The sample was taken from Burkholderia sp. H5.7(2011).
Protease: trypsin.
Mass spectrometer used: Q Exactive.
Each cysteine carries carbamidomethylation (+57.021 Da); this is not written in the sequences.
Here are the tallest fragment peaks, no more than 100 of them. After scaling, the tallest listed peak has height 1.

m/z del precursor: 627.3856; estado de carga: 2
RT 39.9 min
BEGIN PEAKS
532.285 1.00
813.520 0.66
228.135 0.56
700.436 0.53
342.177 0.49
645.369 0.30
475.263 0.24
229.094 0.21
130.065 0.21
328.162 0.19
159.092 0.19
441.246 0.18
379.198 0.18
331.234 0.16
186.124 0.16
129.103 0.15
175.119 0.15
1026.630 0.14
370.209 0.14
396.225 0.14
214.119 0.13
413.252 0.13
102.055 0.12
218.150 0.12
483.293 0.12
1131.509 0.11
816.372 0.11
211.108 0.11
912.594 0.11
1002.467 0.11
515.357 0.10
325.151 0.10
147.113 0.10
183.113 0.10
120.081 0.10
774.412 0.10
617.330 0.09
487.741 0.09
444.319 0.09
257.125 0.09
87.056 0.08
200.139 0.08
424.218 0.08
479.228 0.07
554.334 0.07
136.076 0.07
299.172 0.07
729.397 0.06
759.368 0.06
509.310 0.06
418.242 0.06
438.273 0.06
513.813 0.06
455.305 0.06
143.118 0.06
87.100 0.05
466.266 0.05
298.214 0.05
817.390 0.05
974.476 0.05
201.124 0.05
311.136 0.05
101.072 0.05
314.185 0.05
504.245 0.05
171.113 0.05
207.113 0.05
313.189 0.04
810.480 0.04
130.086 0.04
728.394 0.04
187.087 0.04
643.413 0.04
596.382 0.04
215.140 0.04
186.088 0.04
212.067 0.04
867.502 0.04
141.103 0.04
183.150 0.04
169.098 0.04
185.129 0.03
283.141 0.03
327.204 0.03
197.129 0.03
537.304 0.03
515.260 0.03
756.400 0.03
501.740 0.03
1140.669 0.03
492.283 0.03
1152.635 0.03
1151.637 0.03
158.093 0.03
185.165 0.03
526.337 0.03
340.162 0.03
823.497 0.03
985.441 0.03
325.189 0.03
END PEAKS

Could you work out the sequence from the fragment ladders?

Taking the precursor at m/z 627.3856 with its charge of 2+, we get a neutral mass of 1252.757 Da.

y series from the C-terminal end, starting value H2O + H+ (19.018):
y1 147.113: +128.095 = K
y2 218.150: +71.037 = A
y3 331.234: +113.084 = L/I
y4 444.319: +113.085 = L/I
y5 515.357: +71.038 = A
y6 643.413: +128.056 = Q
y7 700.436: +57.023 = G
y8 813.520: +113.084 = L/I
y9 912.594: +99.074 = V
y10 1026.630: +114.036 = N
y11 1140.669: +114.039 = N
Gap between the last y ion and the whole peptide (MH+): 113.09 = L/I

b ladder, read from the N-terminal end, beginning with a proton (1.007):
b2 228.135: +227.128 = a mass that would fit A + R, or L/I + N, or Q + V
b3 342.177: +114.042 = N
b4 441.246: +99.069 = V
b5 554.334: +113.088 = L/I

The matched peptide reads INNVIGQALLAK and has a calculated mass of 1252.750 Da. The masses do not tell L from I, so that choice is not read from the ladders.

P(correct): 99%
What each peak is: 147.113 is y1, 218.150 is y2, 331.234 is y3, 444.319 is y4, 515.357 is y5, 643.413 is y6, 700.436 is y7, 813.520 is y8, 912.594 is y9, 1026.630 is y10, 1140.669 is y11, 228.135 is b2, 342.177 is b3, 441.246 is b4, 554.334 is b5, 129.103 is y1-H2O, 130.086 is y1-NH3, 201.124 is y2-NH3, 211.108 is b2-NH3, 325.151 is b3-NH3, 424.218 is b4-NH3, 537.304 is b5-NH3, 200.139 is a2, 314.185 is a3, 413.252 is a4, 526.337 is a5, 257.125 is internal-GQA, 298.214 is internal-ALL, 299.172 is internal-IGQ, 313.189 is internal-QAL, 327.204 is internal-NVI, 328.162 is internal-NNV, 370.209 is internal-IGQA, 87.056 is immonium N, 101.072 is immonium Q